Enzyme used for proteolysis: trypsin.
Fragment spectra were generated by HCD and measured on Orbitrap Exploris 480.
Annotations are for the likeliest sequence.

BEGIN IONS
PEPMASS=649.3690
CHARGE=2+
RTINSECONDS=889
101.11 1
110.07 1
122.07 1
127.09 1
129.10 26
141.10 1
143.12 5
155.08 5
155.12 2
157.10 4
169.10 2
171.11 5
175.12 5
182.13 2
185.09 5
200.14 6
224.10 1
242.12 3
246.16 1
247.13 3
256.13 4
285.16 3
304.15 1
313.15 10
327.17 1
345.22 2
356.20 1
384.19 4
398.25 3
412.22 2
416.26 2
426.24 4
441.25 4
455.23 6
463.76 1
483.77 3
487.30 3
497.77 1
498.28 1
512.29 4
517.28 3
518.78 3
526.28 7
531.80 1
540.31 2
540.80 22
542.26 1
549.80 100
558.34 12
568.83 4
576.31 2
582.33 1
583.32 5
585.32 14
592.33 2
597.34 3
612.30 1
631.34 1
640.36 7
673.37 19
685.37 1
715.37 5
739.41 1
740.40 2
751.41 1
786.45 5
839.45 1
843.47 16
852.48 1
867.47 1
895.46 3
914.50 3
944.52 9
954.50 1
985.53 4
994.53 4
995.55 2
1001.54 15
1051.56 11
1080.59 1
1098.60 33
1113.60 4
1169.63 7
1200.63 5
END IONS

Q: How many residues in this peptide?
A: The peptide has 14 residues.

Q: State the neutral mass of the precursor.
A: Using (m/z − 1.00728) × 2, the mass is 1296.723 Da.

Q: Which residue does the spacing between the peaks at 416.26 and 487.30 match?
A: gap=71.04; residue=alanine (A); residue mass=71.04

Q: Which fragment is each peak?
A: y1+ +R at 175.12, y2+ +A at 246.16, y3+ +V at 345.22, y4+ +A at 416.26, y5+ +A at 487.30, y6+ +A at 558.34, y7+ +D at 673.37, y8+ +I at 786.45, y9+ +G at 843.47, y10+ +T at 944.52, y11+ +G at 1001.54, y12+ +P at 1098.60, y12++ at 549.80, y13+ +A at 1169.63, y13++ at 585.32, b2+ +KA at 200.14, b6+ at 512.29, b8+ +ID at 740.40, y10-H2O++ at 463.76, y12-H2O+ at 1080.59, y12-H2O++ at 540.80, y13-H2O++ at 576.31, b2-H2O+ at 182.13, a1+ at 101.11, parent-H2O++ at 640.36, internal PG-CO at 127.09, internal AP-CO at 141.10, internal GI-CO at 143.12, internal PG at 155.08, internal AP at 169.10, internal GI at 171.11, internal PGT at 256.13, internal PGTG at 313.15, internal APGT at 327.17, internal PGTGI at 426.24

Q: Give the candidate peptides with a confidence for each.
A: KAPGTGIDAAAVAR [very strong]

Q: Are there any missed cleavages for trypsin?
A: The peptide has 1, after K1.

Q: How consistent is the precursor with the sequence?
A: Compared with the calculated m/z (649.3648), the error amounts to +6.5 ppm.